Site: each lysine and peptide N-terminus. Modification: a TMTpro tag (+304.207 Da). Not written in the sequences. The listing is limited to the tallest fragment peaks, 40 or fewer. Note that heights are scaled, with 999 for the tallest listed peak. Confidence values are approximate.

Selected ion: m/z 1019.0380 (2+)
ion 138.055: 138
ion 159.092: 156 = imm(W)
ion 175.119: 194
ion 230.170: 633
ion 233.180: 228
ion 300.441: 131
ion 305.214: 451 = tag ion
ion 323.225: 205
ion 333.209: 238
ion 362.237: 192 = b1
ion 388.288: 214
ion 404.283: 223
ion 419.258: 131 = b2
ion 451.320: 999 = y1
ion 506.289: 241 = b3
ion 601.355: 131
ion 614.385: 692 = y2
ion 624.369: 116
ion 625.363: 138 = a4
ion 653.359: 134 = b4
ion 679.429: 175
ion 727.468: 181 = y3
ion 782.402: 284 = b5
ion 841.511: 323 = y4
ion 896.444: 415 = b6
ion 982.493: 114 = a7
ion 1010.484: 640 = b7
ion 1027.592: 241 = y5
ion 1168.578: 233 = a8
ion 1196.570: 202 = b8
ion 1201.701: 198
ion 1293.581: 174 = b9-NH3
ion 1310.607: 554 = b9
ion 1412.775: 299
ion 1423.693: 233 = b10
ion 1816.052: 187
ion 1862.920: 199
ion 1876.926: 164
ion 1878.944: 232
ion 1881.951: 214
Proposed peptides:
1. GGSFENNWNIYK, probability 99%
Calculated mass: 2036.0613 Da; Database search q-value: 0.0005; From protein: ATP-dependent 6-phosphofructokinase, liver type (PFKL, P17858); Position in protein: 375-386; Species: Homo sapiens

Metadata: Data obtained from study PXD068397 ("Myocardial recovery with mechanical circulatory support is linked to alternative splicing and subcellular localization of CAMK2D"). Material from Homo sapiens was analysed. The digestion used trypsin. The peptides were measured on Q Exactive HF-X. The peak lists were processed by MaxQuant, which moves fragments of known charge to their 1+ m/z.